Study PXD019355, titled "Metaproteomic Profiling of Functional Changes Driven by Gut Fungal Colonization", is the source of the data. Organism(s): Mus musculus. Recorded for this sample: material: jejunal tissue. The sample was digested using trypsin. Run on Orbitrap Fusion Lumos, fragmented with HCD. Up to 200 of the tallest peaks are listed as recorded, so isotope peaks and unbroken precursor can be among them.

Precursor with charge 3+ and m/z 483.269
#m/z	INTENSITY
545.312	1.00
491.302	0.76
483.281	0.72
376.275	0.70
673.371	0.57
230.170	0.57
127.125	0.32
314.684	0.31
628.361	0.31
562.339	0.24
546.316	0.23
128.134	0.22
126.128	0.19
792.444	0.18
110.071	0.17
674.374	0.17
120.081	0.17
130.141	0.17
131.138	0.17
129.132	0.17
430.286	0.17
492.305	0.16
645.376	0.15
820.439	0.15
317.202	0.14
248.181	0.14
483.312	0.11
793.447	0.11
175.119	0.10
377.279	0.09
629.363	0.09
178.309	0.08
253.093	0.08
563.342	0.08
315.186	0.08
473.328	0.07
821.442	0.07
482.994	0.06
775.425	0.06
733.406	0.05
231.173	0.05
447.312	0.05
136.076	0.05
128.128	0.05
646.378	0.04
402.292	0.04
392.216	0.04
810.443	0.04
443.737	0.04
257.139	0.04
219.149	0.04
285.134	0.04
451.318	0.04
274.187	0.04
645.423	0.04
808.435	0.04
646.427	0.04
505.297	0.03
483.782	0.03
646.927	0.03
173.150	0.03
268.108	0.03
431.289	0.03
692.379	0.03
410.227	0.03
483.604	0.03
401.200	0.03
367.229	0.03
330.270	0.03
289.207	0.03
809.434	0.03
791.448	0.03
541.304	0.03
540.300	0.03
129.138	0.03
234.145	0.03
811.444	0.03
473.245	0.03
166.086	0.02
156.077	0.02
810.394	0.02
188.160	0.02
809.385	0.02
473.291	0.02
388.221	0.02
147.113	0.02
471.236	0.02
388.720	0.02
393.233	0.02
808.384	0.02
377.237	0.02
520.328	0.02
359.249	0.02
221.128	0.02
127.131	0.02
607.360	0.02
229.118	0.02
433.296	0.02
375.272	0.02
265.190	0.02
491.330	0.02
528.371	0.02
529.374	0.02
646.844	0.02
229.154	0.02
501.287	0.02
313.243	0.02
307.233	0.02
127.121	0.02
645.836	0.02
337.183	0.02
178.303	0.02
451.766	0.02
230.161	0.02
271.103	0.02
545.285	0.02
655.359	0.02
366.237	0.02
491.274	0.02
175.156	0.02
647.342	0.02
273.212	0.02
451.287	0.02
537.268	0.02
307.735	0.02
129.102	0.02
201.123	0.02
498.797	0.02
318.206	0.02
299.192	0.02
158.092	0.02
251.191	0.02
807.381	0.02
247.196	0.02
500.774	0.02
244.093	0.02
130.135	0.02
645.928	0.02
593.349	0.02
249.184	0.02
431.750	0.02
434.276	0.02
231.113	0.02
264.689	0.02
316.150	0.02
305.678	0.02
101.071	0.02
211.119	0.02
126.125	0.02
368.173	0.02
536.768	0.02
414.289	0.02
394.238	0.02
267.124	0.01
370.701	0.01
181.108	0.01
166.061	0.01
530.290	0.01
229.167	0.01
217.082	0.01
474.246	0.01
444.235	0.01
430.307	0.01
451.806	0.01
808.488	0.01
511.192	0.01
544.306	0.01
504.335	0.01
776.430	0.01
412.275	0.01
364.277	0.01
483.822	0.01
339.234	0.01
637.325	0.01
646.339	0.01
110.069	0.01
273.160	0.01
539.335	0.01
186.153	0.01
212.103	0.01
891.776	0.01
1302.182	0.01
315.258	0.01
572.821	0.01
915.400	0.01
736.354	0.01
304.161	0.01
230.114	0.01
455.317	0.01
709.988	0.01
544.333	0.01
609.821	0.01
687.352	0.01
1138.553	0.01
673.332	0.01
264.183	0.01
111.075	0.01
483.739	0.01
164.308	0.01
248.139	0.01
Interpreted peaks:
ion	m/z
imm(Q)	101.071
imm(H)	110.071
imm(H) iso1	111.075
imm(F)	120.081
tag reporter	126.125
tag reporter	126.128
tag reporter	127.121
tag reporter	127.125
tag reporter	127.131
tag reporter	128.128
tag reporter	128.134
tag reporter	129.132
tag reporter	129.138
tag reporter	130.135
tag reporter	130.141
tag reporter	131.138
internal LD-CO	201.123
internal LD	229.118
cleaved tag	230.170
cleaved tag iso1	231.173
internal DQ	244.093
internal HD	253.093
internal FH-CO	257.139
internal FH	285.134
a1	289.207
y3-H2O++	305.678
y3++	314.684
y3++ iso1	315.186
b1	317.202
b1 iso1	318.206
y1-NH3	359.249
y1	376.275
y1 iso1	377.279
y4++	388.221
y4++ iso1	388.720
a2	402.292
b2-H2O	412.275
b2	430.286
b2 iso1	431.289
y5-NH3++	443.737
y5-NH3++ iso1	444.235
y2-H2O	473.291
y2	491.302
y2 iso1	492.305
b7++	536.768
b7++ iso1	537.268
b3	545.312
b3 iso1	546.316
y3	628.361
y3 iso1	629.363
a4	645.376
b4-H2O	655.359
b4	673.371
b4 iso1	674.374
y4	775.425
y4 iso1	776.430
a5	792.444
a5 iso1	793.447
b5	820.439
b5 iso1	821.442
Best hit: (tmt)-SLDQFHDK(tmt), 99%
Calculated mass: 1446.7873 Da
Matched intensity: 66%
Protein's organism: Mus musculus
Observed mass: 1446.785 Da
Termini: one end was not made by the enzyme
Order not fixed by the main ion series: none